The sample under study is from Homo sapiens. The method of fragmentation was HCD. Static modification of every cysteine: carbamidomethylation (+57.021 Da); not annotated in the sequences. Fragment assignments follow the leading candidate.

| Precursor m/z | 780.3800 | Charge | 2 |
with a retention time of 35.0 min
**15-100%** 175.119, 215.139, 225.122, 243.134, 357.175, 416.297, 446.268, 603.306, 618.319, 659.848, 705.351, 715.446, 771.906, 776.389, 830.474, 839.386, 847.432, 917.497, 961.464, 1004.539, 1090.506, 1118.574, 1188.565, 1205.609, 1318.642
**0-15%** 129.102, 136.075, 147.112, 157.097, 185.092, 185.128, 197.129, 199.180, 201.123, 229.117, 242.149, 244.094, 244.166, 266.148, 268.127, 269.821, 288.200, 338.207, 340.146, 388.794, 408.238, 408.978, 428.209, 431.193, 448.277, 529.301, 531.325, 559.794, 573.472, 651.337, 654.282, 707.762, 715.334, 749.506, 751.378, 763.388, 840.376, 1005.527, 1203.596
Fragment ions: y1 = 175.12 | y4 = 446.27 | y6 = 618.32 | y7 = 705.35 | y8 = 776.39 | y9 = 847.43 | y10 = 961.46 | y11 = 1090.51 | y12 = 1203.60 | b2 = 242.15 | b3 = 357.18 | y14-17^2 = 715.33 | b2-17 = 225.12 | b3-17 = 340.15 | internal-GDA = 244.09
Potential peptides:
  LQDLENAASGDATVR (prob. 90%)
Monoisotopic mass: 1558.7587 Da
Precursor error: -8.5 ppm
Share of listed intensity explained: 32%
Bonds covered: 10 of 14
Stretches of unproven order: L1-Q2, G10-D11, A12-V14